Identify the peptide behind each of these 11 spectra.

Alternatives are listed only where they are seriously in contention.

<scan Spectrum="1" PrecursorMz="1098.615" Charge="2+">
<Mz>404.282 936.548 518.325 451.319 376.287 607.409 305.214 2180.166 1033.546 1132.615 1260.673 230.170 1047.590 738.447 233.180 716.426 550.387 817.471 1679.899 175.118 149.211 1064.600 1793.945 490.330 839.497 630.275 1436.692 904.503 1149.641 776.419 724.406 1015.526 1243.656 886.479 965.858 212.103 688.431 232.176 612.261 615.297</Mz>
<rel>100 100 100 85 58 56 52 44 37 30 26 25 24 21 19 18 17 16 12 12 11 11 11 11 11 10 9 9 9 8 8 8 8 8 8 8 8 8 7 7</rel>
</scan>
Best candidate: [TMTpro]-VNPTTSEVQPTMGVK[TMTpro], almost certain
Calculated mass: 2195.2117 Da
Matched intensity: 79%
Fragment ions:
212.103 → internal NP
305.214 → intact tag
376.287 → a1
404.282 → b1
451.319 → y1
490.330 → a2
518.325 → b2
550.387 → y2
607.409 → y3
615.297 → internal PTTSEV
688.431 → a4
716.426 → b4
738.447 → y4
817.471 → b5
839.497 → y5
904.503 → b6
936.548 → y6
1033.546 → b7
1047.590 → y7-NH3
1064.600 → y7
1132.615 → b8
1243.656 → b9-NH3
1260.673 → b9

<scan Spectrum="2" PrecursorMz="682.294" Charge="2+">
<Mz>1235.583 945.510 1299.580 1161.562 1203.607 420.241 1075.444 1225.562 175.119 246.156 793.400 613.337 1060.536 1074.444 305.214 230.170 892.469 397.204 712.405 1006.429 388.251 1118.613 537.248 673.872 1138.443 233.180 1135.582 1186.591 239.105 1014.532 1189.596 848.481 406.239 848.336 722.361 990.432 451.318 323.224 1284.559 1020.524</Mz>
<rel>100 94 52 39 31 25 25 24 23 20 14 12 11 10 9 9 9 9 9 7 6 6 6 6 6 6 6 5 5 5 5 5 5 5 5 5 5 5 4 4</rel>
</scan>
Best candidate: [+304.2071]-M[+15.9949]C[+45.9877]PGM[+15.9949]SEAR, highly likely
Fragment ions:
175.119 → y1
246.156 → y2
305.214 → intact tag
537.248 → b2-CH4SO
848.336 → y8-CH4SO

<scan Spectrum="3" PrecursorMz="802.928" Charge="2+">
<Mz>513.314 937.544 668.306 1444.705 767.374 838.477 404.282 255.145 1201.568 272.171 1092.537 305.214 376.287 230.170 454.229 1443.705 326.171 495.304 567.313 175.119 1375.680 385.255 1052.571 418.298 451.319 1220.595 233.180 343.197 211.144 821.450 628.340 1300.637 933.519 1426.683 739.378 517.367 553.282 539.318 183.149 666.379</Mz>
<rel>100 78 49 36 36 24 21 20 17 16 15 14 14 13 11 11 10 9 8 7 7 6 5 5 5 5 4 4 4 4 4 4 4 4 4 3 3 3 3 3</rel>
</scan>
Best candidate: [+304.2071]-VC[+45.9877]DVPLDQLPR, highly likely
Fragment ions:
175.119 → y1
183.149 → internal PL-CO
211.144 → internal PL
255.145 → y2-NH3
272.171 → y2
305.214 → intact tag
326.171 → internal PLD
376.287 → a1
385.255 → y3
404.282 → b1
454.229 → internal PLDQ
495.304 → y4-H2O
513.314 → y4
553.282 → b2
567.313 → internal PLDQL
628.340 → y5
668.306 → b3
739.378 → a4
767.374 → b4
821.450 → y7-NH3
838.477 → y7
937.544 → y8
1052.571 → y9
1092.537 → b7
1201.568 → y10
1220.595 → b8

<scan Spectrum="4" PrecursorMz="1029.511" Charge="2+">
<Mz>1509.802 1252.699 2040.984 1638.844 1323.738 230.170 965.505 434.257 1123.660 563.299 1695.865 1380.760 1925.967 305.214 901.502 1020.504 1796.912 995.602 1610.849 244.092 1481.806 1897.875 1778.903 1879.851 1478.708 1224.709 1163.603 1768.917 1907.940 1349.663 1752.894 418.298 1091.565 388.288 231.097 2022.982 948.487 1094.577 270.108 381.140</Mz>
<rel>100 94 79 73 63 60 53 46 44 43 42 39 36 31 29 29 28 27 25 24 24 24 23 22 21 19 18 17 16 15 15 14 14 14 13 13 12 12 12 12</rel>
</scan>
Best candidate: [TMTpro]-EEK[TMTpro]QEAGEEGTEN, almost certain
Calculated mass: 2057.0046 Da
Matched intensity: 66%
Fragment ions:
231.097 → internal TE
244.092 → y2-H2O
305.214 → intact tag
434.257 → b1
563.299 → b2
995.602 → b3
1020.504 → prec-H2O++
1123.660 → b4
1224.709 → a5
1252.699 → b5
1323.738 → b6
1380.760 → b7
1481.806 → a8
1509.802 → b8
1610.849 → a9
1638.844 → b9
1695.865 → b10
1768.917 → a11
1778.903 → b11-H2O
1796.912 → b11
1907.940 → b12-H2O
1925.967 → b12

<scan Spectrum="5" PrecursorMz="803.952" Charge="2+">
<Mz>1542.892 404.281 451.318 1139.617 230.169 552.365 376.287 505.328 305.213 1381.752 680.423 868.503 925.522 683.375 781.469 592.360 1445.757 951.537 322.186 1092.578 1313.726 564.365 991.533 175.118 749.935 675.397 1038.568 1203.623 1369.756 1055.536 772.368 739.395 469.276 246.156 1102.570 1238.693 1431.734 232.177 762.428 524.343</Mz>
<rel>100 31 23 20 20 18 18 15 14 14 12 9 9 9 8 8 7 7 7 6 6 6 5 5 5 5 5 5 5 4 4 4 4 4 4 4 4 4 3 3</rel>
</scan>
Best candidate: [TMTpro]-VTSM[Oxidation]STQTK[TMTpro], almost certain
Calculated mass: 1605.8893 Da
Matched intensity: 52%
Fragment ions:
305.213 → intact tag
376.287 → a1
404.281 → b1
451.318 → y1
505.328 → b2
552.365 → y2
564.365 → a3
592.360 → b3
675.397 → b4-CH4SO
680.423 → y3
739.395 → b4
762.428 → b5-CH4SO
781.469 → y4
868.503 → y5
951.537 → y6-CH4SO
991.533 → b7-CH4SO
1038.568 → y7-CH4SO
1055.536 → b7
1092.578 → b8-CH4SO
1102.570 → y7
1139.617 → y8-CH4SO
1203.623 → y8

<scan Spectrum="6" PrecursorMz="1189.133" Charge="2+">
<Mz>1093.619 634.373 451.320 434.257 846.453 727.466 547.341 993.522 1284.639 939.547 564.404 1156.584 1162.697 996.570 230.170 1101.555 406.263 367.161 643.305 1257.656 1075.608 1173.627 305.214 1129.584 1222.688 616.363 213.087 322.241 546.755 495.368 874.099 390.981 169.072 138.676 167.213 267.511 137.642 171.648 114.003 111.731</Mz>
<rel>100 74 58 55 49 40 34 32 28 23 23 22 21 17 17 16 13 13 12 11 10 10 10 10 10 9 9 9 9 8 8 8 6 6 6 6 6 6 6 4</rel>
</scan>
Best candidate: [TMTpro]-ELSPDFYQPGPDYIK[TMTpro], almost certain
Calculated mass: 2376.2499 Da
Matched intensity: 77%
Fragment ions:
213.087 → internal PD
305.214 → intact tag
367.161 → internal PGPD
406.263 → a1
434.257 → b1
451.320 → y1
547.341 → b2
564.404 → y2
616.363 → b3-H2O
634.373 → b3
643.305 → internal PGPDYI
727.466 → y3
846.453 → b5
939.547 → y5
993.522 → b6
996.570 → y6
1075.608 → y7-H2O
1093.619 → y7
1156.584 → b7
1284.639 → b8

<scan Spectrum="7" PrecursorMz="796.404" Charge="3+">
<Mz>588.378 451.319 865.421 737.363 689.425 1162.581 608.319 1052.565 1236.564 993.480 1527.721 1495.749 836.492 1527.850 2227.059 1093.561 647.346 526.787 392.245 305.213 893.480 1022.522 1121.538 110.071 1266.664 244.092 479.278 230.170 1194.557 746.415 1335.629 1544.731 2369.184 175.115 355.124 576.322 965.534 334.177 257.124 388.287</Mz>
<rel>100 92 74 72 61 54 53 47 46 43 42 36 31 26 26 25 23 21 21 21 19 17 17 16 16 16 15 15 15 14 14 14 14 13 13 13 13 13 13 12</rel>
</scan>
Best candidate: [TMTpro]-SSEEQQQDVSEFTHK[TMTpro], almost certain
Calculated mass: 2386.1898 Da
Matched intensity: 67%
Fragment ions:
110.071 → imm H
244.092 → internal QD
257.124 → internal QQ
305.213 → intact tag
392.245 → b1
451.319 → y1
479.278 → b2
526.787 → y6++
576.322 → y7++
588.378 → y2
608.319 → b3
689.425 → y3
737.363 → b4
836.492 → y4
865.421 → b5
965.534 → y5
993.480 → b6
1052.565 → y6
1121.538 → b7
1236.564 → b8
1266.664 → y8
1335.629 → b9

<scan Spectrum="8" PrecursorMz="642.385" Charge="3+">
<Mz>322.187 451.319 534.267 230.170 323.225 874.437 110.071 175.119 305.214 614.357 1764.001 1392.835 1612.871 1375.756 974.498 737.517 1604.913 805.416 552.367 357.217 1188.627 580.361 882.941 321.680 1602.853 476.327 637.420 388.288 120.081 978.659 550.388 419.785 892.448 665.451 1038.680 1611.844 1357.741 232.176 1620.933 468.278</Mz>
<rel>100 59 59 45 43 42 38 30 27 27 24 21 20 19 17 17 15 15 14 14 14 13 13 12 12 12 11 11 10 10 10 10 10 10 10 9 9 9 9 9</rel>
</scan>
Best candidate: [TMTpro]-ATHVIM[Oxidation]SSLITK[TMTpro], highly likely
Calculated mass: 1924.1313 Da
Matched intensity: 22%
Fragment ions:
110.071 → imm H
305.214 → intact tag
357.217 → b4++
451.319 → y1
552.367 → y2
614.357 → b3
665.451 → y3

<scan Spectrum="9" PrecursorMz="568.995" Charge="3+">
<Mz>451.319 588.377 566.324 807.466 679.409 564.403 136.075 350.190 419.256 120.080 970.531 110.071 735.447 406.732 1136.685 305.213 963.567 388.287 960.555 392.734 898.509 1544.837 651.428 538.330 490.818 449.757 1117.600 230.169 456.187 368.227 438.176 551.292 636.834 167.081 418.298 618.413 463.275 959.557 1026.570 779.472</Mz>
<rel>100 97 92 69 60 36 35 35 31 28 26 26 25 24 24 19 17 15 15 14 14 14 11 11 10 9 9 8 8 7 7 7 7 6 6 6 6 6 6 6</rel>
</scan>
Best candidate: [TMTpro]-NFIQYFHK[TMTpro], almost certain
Calculated mass: 1703.9645 Da
Matched intensity: 70%
Fragment ions:
110.071 → imm H
120.080 → imm F
136.075 → imm Y
305.213 → intact tag
368.227 → y3++
419.256 → b1
449.757 → y4++
451.319 → y1
538.330 → a2
566.324 → b2
588.377 → y2
679.409 → b3
735.447 → y3
779.472 → a4
807.466 → b4
898.509 → y4
970.531 → b5
1026.570 → y5
1117.600 → b6

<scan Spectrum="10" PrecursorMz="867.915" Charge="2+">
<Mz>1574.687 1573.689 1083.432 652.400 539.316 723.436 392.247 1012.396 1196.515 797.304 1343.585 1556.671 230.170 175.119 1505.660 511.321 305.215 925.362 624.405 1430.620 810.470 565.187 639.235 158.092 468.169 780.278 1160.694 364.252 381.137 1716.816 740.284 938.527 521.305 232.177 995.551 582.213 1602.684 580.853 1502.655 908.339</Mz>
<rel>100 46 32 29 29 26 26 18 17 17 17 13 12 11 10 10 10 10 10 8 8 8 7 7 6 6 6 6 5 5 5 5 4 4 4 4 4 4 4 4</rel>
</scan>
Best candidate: [+304.2071]-SFIASQGTGNSC[+45.9877]GR, highly likely
Fragment ions:
158.092 → y1-NH3
175.119 → y1
305.215 → intact tag
364.252 → a1
381.137 → y3
392.247 → b1
468.169 → y4
511.321 → a2
521.305 → b2-H2O
539.316 → b2
565.187 → y5-NH3
582.213 → y5
624.405 → a3
639.235 → y6
652.400 → b3
723.436 → b4
740.284 → y7
780.278 → y8-NH3
797.304 → y8
810.470 → b5
908.339 → y9-NH3
925.362 → y9
938.527 → b6
995.551 → b7
1012.396 → y10
1083.432 → y11
1196.515 → y12
1343.585 → y13

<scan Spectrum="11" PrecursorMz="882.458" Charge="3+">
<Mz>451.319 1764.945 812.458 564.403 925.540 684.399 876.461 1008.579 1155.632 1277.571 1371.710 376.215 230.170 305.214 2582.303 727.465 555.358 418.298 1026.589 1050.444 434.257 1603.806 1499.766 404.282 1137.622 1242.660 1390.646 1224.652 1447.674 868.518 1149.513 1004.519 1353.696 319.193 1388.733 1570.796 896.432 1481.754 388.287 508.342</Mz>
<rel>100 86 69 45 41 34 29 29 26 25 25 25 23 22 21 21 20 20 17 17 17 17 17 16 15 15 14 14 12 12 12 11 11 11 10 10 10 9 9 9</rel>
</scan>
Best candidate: [+304.2071]-LHEQLTESEQAAQC[+45.9877]YIK[+304.2071], highly likely
Fragment ions:
305.214 → intact tag
418.298 → b1
451.319 → y1
555.358 → b2
564.403 → y2
684.399 → b3
727.465 → y3
812.458 → b4
876.461 → y4
925.540 → b5
1004.519 → y5
1008.579 → b6-H2O
1026.589 → b6
1137.622 → b7-H2O
1155.632 → b7
1224.652 → b8-H2O
1242.660 → b8
1353.696 → b9-H2O
1371.710 → b9
1481.754 → b10-H2O
1499.766 → b10
1570.796 → b11

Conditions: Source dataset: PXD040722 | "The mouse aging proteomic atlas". The origin of the sample is Mus musculus. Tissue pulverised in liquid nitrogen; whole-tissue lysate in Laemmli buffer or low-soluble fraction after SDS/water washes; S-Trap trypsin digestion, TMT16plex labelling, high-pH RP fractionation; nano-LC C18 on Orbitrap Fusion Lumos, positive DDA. The protease here was trypsin. The peptides were measured on Orbitrap Fusion Lumos.